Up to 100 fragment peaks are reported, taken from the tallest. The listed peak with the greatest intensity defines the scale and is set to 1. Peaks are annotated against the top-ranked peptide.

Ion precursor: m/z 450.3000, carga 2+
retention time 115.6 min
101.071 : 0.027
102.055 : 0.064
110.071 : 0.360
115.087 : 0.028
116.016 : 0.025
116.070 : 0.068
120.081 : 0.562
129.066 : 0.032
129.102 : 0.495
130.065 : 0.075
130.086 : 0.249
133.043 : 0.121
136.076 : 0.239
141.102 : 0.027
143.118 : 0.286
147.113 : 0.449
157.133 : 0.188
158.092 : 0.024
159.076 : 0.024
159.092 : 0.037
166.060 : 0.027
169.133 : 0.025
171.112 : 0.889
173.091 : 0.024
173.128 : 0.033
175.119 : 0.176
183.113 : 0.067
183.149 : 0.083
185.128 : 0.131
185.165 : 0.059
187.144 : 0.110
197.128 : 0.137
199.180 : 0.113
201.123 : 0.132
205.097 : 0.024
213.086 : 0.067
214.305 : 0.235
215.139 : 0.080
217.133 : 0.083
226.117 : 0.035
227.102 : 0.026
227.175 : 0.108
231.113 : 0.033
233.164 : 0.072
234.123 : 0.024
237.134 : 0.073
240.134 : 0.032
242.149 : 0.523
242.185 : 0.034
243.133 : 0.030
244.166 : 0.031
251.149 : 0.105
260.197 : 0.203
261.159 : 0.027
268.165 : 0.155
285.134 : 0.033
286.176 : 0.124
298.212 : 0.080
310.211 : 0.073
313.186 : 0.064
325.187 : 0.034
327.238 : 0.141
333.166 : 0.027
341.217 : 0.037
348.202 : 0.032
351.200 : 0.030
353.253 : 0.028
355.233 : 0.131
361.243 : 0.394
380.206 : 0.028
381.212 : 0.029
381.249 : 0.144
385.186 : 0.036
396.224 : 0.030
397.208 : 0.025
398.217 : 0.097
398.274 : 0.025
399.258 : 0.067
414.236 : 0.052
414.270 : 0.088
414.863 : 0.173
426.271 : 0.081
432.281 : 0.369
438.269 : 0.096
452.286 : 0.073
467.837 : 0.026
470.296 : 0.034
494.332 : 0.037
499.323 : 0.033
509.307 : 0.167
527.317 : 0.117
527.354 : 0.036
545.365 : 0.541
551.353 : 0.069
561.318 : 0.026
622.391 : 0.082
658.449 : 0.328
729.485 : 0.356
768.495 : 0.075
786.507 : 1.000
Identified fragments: 147.113 (y1); 260.197 (y2); 361.243 (y3); 432.281 (y4); 545.365 (y5); 658.449 (y6); 729.485 (y7); 786.507 (y8); 171.112 (b2); 242.149 (b3); 355.233 (b4); 129.102 (y1-H2O); 130.086 (y1-NH3); 242.185 (y2-H2O); 414.270 (y4-H2O); 527.354 (y5-H2O); 768.495 (y8-H2O); 622.391 (b7-H2O); 143.118 (a2); 327.238 (a4); 101.071 (int. GA-CO); 129.066 (int. GA); 157.133 (int. AL-CO); 173.091 (int. AT); 185.128 (int. AL); 187.144 (int. TI-CO); 197.128 (int. TI-H2O); 199.180 (int. LL-CO); 215.139 (int. TI); 227.175 (int. LL); 268.165 (int. LAT-H2O); 286.176 (int. LAT); 298.212 (int. ALL); 399.258 (int. LLAT)
Candidates, best first:
1. LGALLATIK 75%
2. LGALLATLK 25%
Leucine and isoleucine cannot be told apart here.
Measured neutral mass: 898.585 Da

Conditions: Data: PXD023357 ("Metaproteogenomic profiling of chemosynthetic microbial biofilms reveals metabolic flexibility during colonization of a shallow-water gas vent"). Sample conditions: organism: microbial mat metagenome (Epsilon- and Gammaproteobacteria); material: filamentous microbial biofilm; setting: shallow-water marine gas vent, about 3 m depth; extract: total protein, Laemmli buffer and urea, in-gel trypsin digest; method: label-free nanoLC-MS/MS, C18, Q Exactive HF, data-dependent acquisition. Protease for the digest: trypsin.